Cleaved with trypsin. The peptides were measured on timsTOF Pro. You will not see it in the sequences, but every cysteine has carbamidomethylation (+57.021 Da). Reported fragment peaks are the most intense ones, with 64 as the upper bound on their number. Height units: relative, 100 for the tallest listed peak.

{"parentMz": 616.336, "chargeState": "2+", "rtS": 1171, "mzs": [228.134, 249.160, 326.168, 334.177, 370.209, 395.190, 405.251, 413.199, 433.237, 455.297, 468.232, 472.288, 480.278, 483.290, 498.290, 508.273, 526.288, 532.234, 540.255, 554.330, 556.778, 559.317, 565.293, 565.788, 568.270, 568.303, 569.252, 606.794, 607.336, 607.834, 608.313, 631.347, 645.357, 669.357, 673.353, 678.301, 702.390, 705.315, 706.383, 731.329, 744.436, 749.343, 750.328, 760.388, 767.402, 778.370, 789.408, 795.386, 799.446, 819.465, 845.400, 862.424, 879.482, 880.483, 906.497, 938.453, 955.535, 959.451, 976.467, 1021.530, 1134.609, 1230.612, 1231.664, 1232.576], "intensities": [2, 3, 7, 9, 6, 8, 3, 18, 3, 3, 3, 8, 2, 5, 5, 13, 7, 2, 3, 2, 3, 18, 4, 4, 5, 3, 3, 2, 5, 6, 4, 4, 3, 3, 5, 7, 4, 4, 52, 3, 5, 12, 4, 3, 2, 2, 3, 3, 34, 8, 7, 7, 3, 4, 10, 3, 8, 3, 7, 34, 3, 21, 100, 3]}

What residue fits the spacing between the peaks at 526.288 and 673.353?
The gap is 147.065, which matches phenylalanine (F), residue mass 147.068.

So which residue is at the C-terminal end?
Residue: arginine (R).

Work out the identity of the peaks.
{"y4": 472.288, "y5": 559.317, "y6": 706.383, "y7": 819.465, "y8": 906.497, "y9": 1021.530, "y10": 1134.609, "b3": 326.168, "b4": 413.199, "b5": 526.288, "b6": 673.353, "b7": 760.388, "b4-H2O": 395.190, "b5-H2O": 508.273, "a5": 498.290, "a6": 645.357, "precursor-H2O²⁺": 607.336, "precursor-NH3²⁺": 607.834, "precursor": 1231.664}

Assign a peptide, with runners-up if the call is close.
PIDSIFSPVTR
Certainty: 99%
Runners-up: n/a

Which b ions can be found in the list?
b3, b4, b5, b6 and b7.

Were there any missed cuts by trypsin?
Missed sites: 0.

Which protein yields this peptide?
DNA-directed RNA polymerase subunit alpha (rpoA, B2UL53), residues 182 to 192.